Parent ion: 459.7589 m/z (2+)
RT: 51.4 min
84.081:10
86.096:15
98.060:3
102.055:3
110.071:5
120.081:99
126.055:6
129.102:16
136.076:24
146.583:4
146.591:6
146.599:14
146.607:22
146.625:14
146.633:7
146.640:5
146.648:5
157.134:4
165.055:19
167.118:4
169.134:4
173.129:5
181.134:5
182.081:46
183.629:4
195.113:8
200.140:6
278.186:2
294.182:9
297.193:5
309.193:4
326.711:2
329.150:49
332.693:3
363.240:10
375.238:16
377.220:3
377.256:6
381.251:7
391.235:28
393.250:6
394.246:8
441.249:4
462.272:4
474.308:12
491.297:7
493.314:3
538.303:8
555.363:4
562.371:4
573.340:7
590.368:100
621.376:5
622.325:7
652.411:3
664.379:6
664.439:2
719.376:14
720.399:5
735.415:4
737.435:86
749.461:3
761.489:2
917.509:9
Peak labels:
* 182.08 = y1
* 329.15 = y2
* 622.33 = y5
* 719.38 = y6
* 200.14 = b2
* 297.19 = b3
* 394.25 = b4
* 491.30 = b5
* 590.37 = b6
* 737.44 = b7
* 377.22 = b4-17
* 573.34 = b6-17
* 562.37 = a6
* 167.12 = internal-PP-28
* 195.11 = internal-PP
* 294.18 = internal-PPV
* 391.24 = internal-PPPV
* 441.25 = internal-PPVF
* 538.30 = internal-PPPVF
* 84.08 = Imm-K-17
* 120.08 = Imm-F
* 136.08 = Imm-Y
Candidate sequences:
  KAPPPVFY [99%]
Modifications: none
Chemical formula: C47H67N9O10
Calculated mass: 917.5011 Da
Explained intensity: 65%
Observed mass: 917.503 Da
Stretches of unproven order: K1-A2

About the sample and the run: The sample comes from Homo sapiens. Conditions of this sample: run type: fraction series; strain: SK-N-MC expressing HLA-A*02:01; material: cells; health: Ewing sarcoma; treatment: untreated; extract: HLA class I peptides (bb7.2 immunoprecipitation); fraction: 9. The experiment did not involve protease digestion of the sample. The mass spectrometer was Orbitrap Fusion.